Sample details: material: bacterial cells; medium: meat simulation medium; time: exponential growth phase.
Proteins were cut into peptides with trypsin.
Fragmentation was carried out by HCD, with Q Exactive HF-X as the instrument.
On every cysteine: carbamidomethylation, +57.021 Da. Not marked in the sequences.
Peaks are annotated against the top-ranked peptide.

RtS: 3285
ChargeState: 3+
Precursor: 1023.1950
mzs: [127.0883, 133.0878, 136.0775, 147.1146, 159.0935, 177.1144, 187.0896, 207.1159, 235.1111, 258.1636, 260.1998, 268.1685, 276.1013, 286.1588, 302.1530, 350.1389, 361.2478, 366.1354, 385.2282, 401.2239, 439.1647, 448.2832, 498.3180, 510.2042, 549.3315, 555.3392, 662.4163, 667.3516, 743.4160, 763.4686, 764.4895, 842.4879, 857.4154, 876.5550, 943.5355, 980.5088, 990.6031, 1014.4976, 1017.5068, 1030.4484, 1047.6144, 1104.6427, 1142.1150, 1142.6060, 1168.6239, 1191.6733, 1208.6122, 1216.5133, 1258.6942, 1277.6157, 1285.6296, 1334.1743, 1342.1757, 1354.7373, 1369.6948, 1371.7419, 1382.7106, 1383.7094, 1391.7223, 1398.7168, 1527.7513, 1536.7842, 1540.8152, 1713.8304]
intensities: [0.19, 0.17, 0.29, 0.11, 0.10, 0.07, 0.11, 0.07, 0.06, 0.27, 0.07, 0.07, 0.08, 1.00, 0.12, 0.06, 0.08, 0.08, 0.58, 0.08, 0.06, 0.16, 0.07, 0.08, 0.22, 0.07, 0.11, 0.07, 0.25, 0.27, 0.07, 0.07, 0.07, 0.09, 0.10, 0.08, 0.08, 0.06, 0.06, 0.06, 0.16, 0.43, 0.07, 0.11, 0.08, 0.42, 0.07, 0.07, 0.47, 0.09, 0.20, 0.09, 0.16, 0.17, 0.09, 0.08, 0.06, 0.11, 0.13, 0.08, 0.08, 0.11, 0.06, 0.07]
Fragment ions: 147.11 y(1) +K, 260.20 y(2) +L, 361.25 y(3) +T, 448.28 y(4) +S, 549.33 y(5) +T, 662.42 y(6) +L, 763.47 y(7) +T, 876.56 y(8) +L, 990.60 y(9) +N, 1047.61 y(10) +G, 1104.64 y(11) +G, 1191.67 y(12) +S, 1354.74 y(13) +Y, 1540.82 y(15) +GE, 1014.50 y(19)++, 1285.63 y(24)++, 1342.18 y(25)++ +I, 1391.72 y(26)++ +V, 286.16 b(2) +VW, 385.23 b(3) +V, 498.32 b(4) +I, 555.34 b(5) +G, 1168.62 b(10), 1398.72 b(12) +TE, 1527.75 b(13) +E, 1713.83 b(15) +GE, 857.42 b(15)++, 1382.71 y(26)-H2O++, 258.16 a(2), 1017.51 precursor-NH3+++, 350.14 GEY internal, 136.08 imm. Y, 159.09 imm. W
Interpretation: VWVIGVDRDQTEEGEYSGGNLTLTSTLK
How sure: 99%
PTMs: none | Chemical formula: C133H211N35O48 | Monoisotopic mass: 3066.5146 Da | Error: +15.8 ppm | Intensity explained: 64% | Bond coverage: 21 of 27 | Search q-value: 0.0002 | From protein: BMP family protein (RAK27_09345, A0AAW9JQV6) | Taxon: Carnobacterium maltaromaticum | Measured neutral mass: 3066.563 Da